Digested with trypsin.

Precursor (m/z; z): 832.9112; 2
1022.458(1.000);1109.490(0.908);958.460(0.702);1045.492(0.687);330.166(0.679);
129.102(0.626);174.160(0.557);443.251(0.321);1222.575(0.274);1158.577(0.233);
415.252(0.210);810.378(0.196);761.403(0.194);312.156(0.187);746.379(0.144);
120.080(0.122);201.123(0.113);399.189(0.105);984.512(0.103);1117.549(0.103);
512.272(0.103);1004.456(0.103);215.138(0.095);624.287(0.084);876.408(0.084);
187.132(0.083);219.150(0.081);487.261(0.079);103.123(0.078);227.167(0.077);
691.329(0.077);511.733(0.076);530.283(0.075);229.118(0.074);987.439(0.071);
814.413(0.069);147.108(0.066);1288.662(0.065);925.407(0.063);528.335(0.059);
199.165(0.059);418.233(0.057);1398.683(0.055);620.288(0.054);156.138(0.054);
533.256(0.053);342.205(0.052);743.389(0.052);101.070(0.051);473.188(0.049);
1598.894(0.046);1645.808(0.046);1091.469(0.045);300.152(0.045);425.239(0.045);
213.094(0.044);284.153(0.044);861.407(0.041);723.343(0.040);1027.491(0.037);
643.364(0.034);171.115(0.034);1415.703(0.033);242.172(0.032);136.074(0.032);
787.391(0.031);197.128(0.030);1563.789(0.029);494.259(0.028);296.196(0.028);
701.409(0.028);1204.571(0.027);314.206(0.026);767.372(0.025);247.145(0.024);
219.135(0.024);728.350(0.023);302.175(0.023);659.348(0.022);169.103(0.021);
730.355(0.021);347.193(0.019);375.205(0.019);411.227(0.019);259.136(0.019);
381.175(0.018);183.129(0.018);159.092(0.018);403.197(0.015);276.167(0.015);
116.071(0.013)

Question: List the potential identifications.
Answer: ITDLLSPDSVNSM[Oxidation]TR, 0.99

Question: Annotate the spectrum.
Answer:
- 197.128: b2-H2O
- 215.138: b2
- 276.167: y2
- 296.196: internal LLS-H2O
- 312.156: b3-H2O
- 314.206: internal LLS
- 330.166: b3
- 342.205: internal DLL
- 399.189: internal PDSV
- 415.252: a4
- 425.239: b4-H2O
- 443.251: b4
- 511.733: y9^2
- 643.364: b6
- 659.348: y6-CH4SO
- 723.343: y6
- 746.379: y7-CH4SO
- 767.372: y14-H2O^2
- 810.378: y7
- 861.407: y8-CH4SO
- 925.407: y8
- 958.460: y9-CH4SO
- 1004.456: y9-H2O
- 1022.458: y9
- 1045.492: y10-CH4SO
- 1109.490: y10
- 1158.577: y11-CH4SO
- 1204.571: y11-H2O
- 1222.575: y11

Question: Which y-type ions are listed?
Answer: y2, y6, y7, y8, y9, y10 and y11.

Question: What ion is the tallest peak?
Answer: Peak m/z 1022.458 -> y9: the last 9 residues (PDSVNSMTR), charge 1+.